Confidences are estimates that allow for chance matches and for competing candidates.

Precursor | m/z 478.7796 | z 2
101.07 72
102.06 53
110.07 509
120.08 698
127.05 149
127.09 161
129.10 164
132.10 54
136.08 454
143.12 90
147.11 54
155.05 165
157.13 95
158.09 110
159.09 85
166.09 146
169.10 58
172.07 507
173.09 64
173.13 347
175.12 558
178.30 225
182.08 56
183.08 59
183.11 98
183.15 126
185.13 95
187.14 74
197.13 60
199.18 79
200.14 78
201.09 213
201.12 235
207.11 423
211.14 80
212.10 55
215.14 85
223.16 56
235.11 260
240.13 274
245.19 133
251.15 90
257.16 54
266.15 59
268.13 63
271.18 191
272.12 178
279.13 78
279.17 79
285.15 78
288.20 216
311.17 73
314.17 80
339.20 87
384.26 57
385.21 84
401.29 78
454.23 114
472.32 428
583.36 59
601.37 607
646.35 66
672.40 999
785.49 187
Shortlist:
* GNIAEALLR | near certain, 99%
Modifications: none
Formula: C41H73N13O13
Theoretical neutral mass: 955.5451 Da
Precursor error: -0.5 ppm
Explained intensity: 42%
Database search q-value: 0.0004
Taxon: Scylla paramamosain
Precursor neutral mass: 955.545 Da
Order not fixed by the main ion series: G1-N2
Peaks accounted for: immonium E 102.06 | b2-NH3 155.05 | y1-NH3 158.09 | b2 172.07 | y1 175.12 | a3 257.16 | b3-NH3 268.13 | y2-NH3 271.18 | internal AEA 272.12 | b3 285.15 | y2 288.20 | internal IAE 314.17 | y3-NH3 384.26 | internal IAEA 385.21 | y3 401.29 | y4 472.32 | y5-H2O 583.36 | y5 601.37 | y6 672.40 | y7 785.49

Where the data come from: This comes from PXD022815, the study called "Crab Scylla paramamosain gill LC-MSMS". Species: Scylla paramamosain. The protein sample was treated with trypsin for digestion. Fragment spectra were generated by HCD and measured on Orbitrap Fusion Lumos.